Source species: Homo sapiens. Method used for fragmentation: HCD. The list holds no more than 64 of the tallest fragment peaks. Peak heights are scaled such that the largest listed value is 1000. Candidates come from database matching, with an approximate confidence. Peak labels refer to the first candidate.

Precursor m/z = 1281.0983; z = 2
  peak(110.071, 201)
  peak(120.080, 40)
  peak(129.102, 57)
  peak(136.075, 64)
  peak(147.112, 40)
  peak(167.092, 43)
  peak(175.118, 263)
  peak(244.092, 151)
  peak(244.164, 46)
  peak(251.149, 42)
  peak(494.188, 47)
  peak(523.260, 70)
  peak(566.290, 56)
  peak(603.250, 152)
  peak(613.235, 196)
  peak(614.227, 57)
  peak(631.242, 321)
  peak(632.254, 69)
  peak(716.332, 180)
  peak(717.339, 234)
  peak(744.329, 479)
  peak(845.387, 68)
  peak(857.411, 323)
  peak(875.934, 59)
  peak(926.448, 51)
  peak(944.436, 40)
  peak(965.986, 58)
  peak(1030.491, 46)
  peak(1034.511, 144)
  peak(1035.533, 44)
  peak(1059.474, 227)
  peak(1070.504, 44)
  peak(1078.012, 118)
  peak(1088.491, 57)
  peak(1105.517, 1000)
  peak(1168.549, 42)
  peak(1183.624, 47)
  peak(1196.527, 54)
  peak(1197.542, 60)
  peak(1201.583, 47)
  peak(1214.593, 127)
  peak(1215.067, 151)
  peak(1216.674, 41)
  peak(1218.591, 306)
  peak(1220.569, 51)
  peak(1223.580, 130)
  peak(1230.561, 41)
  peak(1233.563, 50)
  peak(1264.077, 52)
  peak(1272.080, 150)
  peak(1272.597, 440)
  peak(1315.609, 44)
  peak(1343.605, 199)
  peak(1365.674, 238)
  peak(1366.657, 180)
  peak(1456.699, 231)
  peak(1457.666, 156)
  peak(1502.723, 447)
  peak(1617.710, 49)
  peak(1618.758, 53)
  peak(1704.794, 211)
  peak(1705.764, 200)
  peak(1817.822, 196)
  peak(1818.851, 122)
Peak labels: 175.12 y1 +R; 523.26 y4 +NSF; 717.34 y6 +GH; 845.39 y7 +Q; 1105.52 y9 +PY; 1218.59 y10 +L; 1365.67 y11 +F; 1502.72 y12 +H; 1704.79 y14 +SD; 965.99 y16(2+) +LL; 1034.51 y17(2+) +H; 1078.01 y18(2+) +S; 1223.58 y20(2+) +QY; 244.09 b2 +DQ; 494.19 b4 +YS; 631.24 b5 +H; 744.33 b6 +L; 857.41 b7 +L; 944.44 b8 +S; 1059.47 b9 +D; 1196.53 b10 +H; 1343.61 b11 +F; 1456.70 b12 +L; 1088.49 y9-17; 1201.58 y10-17; 1214.59 y20-18(2+); 1215.07 y20-17(2+); 613.24 b5-18; 614.23 b5-17; 926.45 b8-18; 603.25 a5; 716.33 a6; 1315.61 a11; 1272.08 p-18(2+); 1272.60 p-17(2+); 251.15 internal HL; 110.07 Imm-H; 120.08 Imm-F; 136.08 Imm-Y
First choice: DQYSHLLSDHFLPYQGHNSFR
Conf.: confident, 99%
PTMs: none
Molecular formula: C116H161N33O34
Monoisotopic mass: 2560.1884 Da
Protein match: tRNA (guanine(10)-N(2))-methyltransferase TRMT11 (TRMT11, Q7Z4G4)
Protein positions: 423-443
Taxon: Homo sapiens
Order taken from the database: P13-Y14, G16-H17, N18-F20